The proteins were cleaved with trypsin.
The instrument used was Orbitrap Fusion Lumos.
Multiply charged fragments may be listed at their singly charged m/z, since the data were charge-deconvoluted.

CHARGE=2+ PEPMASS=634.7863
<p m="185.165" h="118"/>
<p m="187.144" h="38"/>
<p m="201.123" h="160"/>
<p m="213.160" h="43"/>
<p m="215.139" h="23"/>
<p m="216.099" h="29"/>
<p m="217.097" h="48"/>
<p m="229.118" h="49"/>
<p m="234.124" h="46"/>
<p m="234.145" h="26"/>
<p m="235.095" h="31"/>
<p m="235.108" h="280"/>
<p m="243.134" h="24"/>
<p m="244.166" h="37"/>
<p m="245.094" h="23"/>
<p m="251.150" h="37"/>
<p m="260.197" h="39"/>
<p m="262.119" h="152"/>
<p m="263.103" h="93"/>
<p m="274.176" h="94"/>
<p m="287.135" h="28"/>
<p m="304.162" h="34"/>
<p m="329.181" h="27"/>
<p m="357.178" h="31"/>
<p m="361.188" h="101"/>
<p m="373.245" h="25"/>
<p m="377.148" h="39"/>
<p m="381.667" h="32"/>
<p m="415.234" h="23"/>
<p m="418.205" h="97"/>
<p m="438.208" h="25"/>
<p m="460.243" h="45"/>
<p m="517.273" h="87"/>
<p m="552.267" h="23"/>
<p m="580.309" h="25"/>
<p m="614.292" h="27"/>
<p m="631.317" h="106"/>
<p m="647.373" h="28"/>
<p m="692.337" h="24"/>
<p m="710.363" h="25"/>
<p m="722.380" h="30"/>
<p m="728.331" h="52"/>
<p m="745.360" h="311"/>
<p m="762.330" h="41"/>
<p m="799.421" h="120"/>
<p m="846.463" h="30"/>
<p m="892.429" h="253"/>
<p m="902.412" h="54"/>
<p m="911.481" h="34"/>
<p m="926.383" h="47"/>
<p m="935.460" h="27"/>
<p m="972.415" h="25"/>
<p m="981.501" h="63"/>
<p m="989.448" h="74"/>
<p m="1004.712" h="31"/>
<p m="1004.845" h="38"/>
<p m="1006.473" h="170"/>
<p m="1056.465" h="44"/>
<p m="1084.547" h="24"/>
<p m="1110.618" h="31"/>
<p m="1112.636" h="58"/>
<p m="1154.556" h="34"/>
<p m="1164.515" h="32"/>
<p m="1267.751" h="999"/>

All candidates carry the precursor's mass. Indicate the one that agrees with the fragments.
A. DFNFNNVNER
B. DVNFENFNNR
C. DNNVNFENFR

Candidate A.

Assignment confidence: 99%
Peak labels:
y2: 304.162
y3: 418.205
y4: 517.273
y5: 631.317
y6: 745.360
y7: 892.429
y8: 1006.473
b2: 263.103
b3: 377.148
y2-NH3: 287.135
y5-NH3: 614.292
y6-NH3: 728.331
y7-NH3(2+): 438.208
y8-NH3: 989.448
b2-H2O: 245.094
a2: 235.108